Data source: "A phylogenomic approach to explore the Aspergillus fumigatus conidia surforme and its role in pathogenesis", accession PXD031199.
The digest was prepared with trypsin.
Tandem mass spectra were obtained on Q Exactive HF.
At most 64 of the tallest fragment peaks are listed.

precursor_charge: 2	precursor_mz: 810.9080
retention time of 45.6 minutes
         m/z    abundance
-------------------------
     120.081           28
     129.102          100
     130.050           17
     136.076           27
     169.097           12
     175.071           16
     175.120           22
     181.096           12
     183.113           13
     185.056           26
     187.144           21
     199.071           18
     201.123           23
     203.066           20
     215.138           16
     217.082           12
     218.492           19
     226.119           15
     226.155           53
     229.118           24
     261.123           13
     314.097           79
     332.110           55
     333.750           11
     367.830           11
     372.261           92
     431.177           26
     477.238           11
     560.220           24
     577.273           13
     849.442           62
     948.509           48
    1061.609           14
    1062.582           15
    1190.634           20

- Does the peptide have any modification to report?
  The answer is no.

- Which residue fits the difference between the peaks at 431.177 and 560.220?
  A gap of 129.043 fits glutamate (E), residue mass 129.043.

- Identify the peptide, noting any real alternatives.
  DSEVEIVGGSFEPKK 99%

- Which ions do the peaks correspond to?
  120.081 (Imm-F); 129.102 (y1-H2O+); 175.071 (a2+); 185.056 (b2-H2O+); 199.071 (internal SE-H2O); 201.123 (internal EV-CO); 203.066 (b2+); 217.082 (internal SE); 226.155 (internal PK); 229.118 (internal EV); 314.097 (b3-H2O+); 332.110 (b3+); 372.261 (y3+); 431.177 (b4+); 560.220 (b5+); 849.442 (y8+); 948.509 (y9+); 1061.609 (y10+); 1190.634 (y11+)

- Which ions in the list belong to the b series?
  b2, b3, b4 and b5.